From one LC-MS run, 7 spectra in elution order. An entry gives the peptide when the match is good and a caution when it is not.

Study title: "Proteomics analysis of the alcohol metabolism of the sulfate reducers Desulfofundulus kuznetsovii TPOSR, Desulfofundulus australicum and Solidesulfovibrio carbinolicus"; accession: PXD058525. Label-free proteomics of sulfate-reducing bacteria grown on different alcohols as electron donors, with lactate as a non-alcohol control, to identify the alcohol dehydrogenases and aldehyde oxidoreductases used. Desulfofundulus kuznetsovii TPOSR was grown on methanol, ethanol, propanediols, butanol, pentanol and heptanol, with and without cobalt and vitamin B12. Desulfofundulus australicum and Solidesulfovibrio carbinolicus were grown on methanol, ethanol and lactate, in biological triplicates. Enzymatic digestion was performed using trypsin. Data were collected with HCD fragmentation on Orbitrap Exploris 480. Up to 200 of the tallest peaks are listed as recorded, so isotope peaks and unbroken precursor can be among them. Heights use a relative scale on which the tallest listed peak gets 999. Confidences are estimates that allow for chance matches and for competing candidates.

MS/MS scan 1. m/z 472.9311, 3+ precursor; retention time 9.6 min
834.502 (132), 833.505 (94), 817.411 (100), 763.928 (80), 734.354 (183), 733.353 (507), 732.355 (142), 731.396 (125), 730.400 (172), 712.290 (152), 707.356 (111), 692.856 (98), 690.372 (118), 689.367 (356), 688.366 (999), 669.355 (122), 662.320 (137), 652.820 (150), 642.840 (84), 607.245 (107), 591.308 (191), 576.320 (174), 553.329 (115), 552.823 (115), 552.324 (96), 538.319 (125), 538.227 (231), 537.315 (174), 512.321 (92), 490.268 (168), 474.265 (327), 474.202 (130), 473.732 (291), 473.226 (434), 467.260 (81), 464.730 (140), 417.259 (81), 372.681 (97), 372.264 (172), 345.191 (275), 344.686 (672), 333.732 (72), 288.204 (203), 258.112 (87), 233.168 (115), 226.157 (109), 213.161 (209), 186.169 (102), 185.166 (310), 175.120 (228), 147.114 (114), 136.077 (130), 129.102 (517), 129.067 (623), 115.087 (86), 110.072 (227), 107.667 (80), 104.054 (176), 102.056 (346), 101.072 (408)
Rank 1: not identified

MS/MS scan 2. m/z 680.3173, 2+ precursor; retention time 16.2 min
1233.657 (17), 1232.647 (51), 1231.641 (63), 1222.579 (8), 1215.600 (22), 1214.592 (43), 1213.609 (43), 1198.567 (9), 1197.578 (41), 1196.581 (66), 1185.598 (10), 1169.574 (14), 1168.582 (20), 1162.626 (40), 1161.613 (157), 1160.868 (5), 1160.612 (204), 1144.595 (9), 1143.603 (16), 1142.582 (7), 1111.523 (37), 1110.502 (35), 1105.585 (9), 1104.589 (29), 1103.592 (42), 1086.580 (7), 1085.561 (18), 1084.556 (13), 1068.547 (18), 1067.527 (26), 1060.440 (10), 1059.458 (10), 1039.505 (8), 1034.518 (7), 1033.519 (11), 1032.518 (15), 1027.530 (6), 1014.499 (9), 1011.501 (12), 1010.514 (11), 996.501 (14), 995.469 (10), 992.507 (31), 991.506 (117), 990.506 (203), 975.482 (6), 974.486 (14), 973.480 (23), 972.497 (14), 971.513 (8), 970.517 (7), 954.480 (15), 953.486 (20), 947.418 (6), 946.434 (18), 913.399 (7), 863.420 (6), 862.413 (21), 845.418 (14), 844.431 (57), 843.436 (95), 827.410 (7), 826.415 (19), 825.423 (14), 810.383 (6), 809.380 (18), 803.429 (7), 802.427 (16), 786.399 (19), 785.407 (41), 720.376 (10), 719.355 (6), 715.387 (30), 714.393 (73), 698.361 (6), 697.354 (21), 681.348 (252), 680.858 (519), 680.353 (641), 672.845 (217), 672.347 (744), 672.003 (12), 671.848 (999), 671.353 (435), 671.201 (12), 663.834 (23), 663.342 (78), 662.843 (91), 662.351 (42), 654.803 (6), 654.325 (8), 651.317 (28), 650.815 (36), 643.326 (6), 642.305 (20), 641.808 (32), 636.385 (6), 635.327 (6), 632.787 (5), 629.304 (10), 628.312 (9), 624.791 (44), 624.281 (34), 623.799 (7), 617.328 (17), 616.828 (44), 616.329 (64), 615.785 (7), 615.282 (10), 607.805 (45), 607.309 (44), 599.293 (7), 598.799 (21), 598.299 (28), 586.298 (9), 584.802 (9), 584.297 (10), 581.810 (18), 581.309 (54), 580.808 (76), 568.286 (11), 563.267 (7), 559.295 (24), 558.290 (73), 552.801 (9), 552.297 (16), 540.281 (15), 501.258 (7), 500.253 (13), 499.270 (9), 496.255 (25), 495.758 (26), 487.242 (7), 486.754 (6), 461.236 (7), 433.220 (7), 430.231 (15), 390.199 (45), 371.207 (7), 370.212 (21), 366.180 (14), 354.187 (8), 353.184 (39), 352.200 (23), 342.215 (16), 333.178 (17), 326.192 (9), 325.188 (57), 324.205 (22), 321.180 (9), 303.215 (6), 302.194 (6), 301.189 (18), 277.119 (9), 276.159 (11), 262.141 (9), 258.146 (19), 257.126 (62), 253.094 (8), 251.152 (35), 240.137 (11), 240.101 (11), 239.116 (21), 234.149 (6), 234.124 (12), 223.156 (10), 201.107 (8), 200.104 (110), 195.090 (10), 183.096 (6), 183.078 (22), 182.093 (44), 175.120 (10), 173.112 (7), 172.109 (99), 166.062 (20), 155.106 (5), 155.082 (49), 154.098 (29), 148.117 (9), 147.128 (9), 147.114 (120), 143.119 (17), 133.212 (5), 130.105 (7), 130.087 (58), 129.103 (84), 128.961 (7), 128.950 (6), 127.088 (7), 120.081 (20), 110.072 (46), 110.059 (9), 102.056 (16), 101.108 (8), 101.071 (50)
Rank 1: HGGSIDFESEPGK
Est. probability: 25%
Other candidates: something else, probability 75%
Ion assignments:
147.114 → y1
301.189 → y3
430.231 → y4
1222.579 → y12
195.090 → b2
1059.458 → b10
129.103 → y1-H2O
130.087 → y1-NH3
101.108 → immonium K
102.056 → immonium E
110.072 → immonium H
120.081 → immonium F
130.105 → y1-H2O 13C
148.117 → y1 13C
302.194 → y3 13C
Probably co-isolated: QAGLFERPAGGEK/2 at m/z 680.36, with b2 200.104, b3 257.126, y3 333.178, b4 370.212, y4 390.199, y5 461.236, y6 558.290, y7 714.393, y8 843.436, b9 970.517, y9 990.506, b10 1027.530, b11 1084.556, y10 1103.592, y11 1160.612, y12 1231.641

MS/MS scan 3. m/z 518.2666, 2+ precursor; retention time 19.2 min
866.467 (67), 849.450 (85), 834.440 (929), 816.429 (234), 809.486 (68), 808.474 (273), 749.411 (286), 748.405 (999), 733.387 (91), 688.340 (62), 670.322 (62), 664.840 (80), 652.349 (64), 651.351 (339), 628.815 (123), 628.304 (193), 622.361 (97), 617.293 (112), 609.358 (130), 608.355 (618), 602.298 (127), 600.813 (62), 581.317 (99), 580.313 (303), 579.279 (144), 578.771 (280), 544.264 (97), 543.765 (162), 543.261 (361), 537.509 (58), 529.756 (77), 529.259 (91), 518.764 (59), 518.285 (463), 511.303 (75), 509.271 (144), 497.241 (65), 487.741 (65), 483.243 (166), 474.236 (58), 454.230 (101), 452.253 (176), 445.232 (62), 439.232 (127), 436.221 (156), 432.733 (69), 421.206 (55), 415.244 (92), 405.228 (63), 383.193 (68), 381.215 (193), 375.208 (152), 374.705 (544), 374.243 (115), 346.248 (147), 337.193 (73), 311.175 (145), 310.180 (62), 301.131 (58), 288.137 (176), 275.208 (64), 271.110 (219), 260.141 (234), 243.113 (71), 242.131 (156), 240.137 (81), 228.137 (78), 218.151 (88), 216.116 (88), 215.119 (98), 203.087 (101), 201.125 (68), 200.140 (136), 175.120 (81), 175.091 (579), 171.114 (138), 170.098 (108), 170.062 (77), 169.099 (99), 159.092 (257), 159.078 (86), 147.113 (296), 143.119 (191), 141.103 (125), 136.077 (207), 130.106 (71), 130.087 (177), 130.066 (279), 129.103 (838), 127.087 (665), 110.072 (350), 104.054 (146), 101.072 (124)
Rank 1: WTPAAAQYK
Est. probability: 90%
Chemical formula: C49H70N12O13 | Matched intensity: 36% | Backbone bonds with an ion: 7 of 8
Ion assignments:
147.113 → y1
310.180 → y2
509.271 → y4
580.313 → y5
651.351 → y6
748.405 → y7
374.705 → y7++
849.450 → y8
288.137 → b2
129.103 → y1-H2O
130.087 → y1-NH3
421.206 → y3-NH3
260.141 → a2
240.137 → int. PAA
311.175 → int. PAAA
439.232 → int. PAAAQ
602.298 → int. PAAAQY
101.072 → immonium Q
136.077 → immonium Y
159.092 → immonium W
130.106 → y1-H2O 13C
375.208 → y7++ 13C
581.317 → y5 13C
652.349 → y6 13C
749.411 → y7 13C
Probably co-isolated: GAVSLPHGLGK/2 at m/z 518.30, with b3 228.137, y4 374.243, y5 511.303, y6 608.355, y8 808.474

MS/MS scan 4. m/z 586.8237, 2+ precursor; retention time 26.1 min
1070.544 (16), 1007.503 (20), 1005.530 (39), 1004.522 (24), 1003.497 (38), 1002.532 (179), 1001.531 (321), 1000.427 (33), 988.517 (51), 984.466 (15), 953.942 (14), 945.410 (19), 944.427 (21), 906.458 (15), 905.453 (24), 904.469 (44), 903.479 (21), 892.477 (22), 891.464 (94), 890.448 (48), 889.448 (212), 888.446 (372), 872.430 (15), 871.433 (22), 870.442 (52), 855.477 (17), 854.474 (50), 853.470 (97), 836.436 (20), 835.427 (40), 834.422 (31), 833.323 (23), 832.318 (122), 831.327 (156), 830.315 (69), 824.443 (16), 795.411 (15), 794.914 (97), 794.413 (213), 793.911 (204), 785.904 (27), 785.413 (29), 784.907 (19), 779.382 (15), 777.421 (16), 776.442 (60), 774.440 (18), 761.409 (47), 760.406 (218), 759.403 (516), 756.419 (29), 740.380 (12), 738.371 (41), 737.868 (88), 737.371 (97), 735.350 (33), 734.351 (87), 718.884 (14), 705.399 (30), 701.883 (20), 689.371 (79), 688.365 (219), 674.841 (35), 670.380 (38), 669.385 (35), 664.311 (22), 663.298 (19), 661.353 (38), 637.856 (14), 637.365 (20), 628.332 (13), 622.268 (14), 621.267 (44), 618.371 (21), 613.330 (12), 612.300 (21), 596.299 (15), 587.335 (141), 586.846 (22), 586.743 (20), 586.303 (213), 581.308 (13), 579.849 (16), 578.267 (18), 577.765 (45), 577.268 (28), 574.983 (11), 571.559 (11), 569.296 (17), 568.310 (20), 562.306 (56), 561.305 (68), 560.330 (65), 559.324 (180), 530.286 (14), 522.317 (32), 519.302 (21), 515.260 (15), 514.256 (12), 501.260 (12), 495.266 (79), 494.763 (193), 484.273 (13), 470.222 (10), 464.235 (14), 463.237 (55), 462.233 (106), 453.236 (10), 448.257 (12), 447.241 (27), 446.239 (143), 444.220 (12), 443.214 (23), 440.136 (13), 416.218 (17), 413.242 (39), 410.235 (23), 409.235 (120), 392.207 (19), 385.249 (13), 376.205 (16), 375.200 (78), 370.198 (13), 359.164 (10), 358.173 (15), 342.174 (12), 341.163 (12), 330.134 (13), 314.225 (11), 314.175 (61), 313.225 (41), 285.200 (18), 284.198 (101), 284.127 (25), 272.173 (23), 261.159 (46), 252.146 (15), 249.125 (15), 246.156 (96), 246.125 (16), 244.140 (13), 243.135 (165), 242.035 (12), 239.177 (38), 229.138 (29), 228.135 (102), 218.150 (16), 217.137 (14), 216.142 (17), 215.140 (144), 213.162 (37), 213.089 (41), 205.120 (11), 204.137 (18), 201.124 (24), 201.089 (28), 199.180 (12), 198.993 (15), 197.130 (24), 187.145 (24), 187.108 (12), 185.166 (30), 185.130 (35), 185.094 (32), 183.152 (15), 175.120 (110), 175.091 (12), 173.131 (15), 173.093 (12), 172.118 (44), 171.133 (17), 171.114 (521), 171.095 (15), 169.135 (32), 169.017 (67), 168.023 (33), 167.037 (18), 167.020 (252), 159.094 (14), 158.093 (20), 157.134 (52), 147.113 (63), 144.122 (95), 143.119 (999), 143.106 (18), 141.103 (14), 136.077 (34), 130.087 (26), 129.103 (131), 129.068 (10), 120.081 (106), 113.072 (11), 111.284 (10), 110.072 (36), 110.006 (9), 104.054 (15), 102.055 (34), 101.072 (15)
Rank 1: AVLEAELAEAR with an M+1 precursor
Est. probability: 90%
Chemical formula: C50H86N14O18 | Matched intensity: 49% | Backbone bonds with an ion: 9 of 10
Ion assignments:
175.120 → y1
246.156 → y2
375.200 → y3
446.239 → y4
559.324 → y5
688.365 → y6
759.403 → y7
888.446 → y8
1001.531 → y9
171.114 → b2
284.198 → b3
413.242 → b4
158.093 → y1-NH3
358.173 → y3-NH3
870.442 → y8-H2O
143.119 → a2
385.249 → a4
157.134 → int. LA-CO
173.093 → int. EA-CO
185.130 → int. LA
185.166 → int. VL-CO
201.089 → int. EA
213.162 → int. VL
215.140 → int. LE-CO
243.135 → int. LE
314.175 → int. LEA
330.134 → int. EAE
443.214 → int. LEAE
102.055 → immonium E
144.122 → a2 13C
172.118 → b2 13C
216.142 → int. LE-CO 13C
244.140 → int. LE 13C
285.200 → b3 13C
376.205 → y3 13C
444.220 → int. LEAE 13C
447.241 → y4 13C
560.330 → y5 13C
689.371 → y6 13C
760.406 → y7 13C
761.409 → y7 13C2
889.448 → y8 13C
890.448 → y8 13C2
1002.532 → y9 13C

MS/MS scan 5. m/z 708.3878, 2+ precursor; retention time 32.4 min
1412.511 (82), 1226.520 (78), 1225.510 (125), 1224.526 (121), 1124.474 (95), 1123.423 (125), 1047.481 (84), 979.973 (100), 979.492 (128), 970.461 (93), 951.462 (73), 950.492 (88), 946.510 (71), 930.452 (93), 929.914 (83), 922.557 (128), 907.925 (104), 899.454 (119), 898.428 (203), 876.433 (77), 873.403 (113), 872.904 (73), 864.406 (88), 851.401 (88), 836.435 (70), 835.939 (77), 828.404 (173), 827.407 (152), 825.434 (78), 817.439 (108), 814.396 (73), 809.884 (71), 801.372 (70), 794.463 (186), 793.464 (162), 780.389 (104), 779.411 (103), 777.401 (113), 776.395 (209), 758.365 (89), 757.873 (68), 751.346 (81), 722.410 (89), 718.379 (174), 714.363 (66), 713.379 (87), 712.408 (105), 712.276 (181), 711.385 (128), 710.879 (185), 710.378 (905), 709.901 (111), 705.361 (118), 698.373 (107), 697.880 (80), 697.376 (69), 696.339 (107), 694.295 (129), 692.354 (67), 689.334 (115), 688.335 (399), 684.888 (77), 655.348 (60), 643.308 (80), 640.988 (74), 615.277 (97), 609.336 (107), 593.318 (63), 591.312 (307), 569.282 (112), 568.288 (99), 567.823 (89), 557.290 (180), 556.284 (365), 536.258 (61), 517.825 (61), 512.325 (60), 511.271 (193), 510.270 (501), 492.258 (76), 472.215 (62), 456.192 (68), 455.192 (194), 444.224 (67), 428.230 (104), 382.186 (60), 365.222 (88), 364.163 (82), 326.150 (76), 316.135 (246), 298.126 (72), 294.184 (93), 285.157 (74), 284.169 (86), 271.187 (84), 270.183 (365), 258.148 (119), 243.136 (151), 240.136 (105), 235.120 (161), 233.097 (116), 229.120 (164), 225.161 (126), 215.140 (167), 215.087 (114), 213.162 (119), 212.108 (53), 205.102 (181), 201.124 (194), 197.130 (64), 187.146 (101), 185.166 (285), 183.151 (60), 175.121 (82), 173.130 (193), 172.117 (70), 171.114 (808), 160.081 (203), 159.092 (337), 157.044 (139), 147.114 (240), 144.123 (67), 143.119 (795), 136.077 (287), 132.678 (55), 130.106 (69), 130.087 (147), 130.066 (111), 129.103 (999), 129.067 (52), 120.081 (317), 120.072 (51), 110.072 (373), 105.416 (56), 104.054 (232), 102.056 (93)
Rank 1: none found

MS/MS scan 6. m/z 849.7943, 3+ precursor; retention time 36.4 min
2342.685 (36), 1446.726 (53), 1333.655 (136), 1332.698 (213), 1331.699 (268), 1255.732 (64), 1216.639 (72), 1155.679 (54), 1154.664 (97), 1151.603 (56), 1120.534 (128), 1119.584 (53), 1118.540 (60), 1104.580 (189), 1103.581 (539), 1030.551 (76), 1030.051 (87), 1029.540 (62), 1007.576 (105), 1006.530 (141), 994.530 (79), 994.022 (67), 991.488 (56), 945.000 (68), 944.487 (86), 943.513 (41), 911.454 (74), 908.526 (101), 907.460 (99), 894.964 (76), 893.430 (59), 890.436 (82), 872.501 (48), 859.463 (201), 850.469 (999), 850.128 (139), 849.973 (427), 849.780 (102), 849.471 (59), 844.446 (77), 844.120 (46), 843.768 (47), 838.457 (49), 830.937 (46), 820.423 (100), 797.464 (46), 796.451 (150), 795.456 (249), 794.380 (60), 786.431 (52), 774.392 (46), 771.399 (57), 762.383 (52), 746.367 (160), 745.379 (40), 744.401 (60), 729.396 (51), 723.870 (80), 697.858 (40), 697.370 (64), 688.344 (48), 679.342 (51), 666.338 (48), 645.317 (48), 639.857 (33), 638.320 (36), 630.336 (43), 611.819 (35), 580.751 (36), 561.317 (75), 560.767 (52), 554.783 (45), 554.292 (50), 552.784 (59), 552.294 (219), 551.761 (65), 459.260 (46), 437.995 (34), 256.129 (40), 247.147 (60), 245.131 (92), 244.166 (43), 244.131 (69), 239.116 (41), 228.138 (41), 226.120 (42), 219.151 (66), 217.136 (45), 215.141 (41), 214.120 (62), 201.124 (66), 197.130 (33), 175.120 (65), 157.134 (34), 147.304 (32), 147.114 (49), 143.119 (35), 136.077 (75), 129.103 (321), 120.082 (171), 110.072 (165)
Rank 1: VFDKAVVEAEKPDLVIDEFVER
Est. probability: 90%
Chemical formula: C116H183N27O37 | Matched intensity: 24% | Backbone bonds with an ion: 13 of 21
Ion assignments:
175.120 → y1
679.342 → y5
794.380 → y6
907.460 → y7
1006.530 → y8
1119.584 → y9
1331.699 → y11
666.338 → y11++
894.964 → y15++
944.487 → y16++
994.022 → y17++
1029.540 → y18++
729.396 → y19+++
247.147 → b2
1216.639 → b11
771.399 → b14++
890.436 → y7-NH3
219.151 → a2
843.768 → parent-H2O+++
844.120 → parent-NH3+++
849.780 → parent+++
120.082 → immonium F
994.530 → y17++ 13C
1030.051 → y18++ 13C
1030.551 → y18++ 13C2
1332.698 → y11 13C
Probably co-isolated: KELSTAMETEVNLPFITADASGPK/3 at m/z 850.43, with y1 147.114, y2 244.166, y5 459.260, y7 645.317, y8 746.367, y11 1103.581

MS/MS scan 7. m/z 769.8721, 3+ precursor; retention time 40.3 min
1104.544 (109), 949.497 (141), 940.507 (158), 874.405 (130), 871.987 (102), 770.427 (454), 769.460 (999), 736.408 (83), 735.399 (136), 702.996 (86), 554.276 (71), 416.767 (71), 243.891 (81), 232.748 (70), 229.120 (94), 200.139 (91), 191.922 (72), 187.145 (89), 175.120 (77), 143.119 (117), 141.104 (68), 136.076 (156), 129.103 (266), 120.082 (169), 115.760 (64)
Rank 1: no reliable match